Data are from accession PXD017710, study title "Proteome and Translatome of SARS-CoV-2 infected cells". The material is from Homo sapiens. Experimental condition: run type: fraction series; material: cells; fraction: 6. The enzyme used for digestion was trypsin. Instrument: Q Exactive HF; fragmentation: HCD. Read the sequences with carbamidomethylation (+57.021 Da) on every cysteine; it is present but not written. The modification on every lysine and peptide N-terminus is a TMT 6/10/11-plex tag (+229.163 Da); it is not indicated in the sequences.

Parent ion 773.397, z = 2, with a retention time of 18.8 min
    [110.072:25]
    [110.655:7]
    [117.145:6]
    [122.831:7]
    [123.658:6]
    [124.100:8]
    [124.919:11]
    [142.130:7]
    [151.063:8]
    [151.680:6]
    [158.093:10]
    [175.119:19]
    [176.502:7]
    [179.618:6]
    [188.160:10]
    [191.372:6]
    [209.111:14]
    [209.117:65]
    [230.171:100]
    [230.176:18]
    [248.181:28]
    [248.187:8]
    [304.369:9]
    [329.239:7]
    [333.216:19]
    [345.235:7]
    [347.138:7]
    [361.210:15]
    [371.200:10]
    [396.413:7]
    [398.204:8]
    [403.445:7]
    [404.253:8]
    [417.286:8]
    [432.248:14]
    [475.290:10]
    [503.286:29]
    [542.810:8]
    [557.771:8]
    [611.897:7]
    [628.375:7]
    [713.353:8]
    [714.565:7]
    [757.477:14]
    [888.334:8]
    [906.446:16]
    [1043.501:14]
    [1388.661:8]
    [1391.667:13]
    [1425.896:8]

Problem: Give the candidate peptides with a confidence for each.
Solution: MAAHTMGNATVGR
Estimated confidence: secure

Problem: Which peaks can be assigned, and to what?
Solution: y1+ = 175.12; y9+ = 906.45; b1+ = 361.21; b2+ = 432.25; b3+ = 503.29; b8+ = 1043.50; b9++ = 557.77; y1-NH3+ = 158.09; a1+ = 333.22; a2+ = 404.25; a3+ = 475.29; Imm-H = 110.07; intact tag = 230.17

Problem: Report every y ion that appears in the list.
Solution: y1 and y9.

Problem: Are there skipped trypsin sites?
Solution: Zero.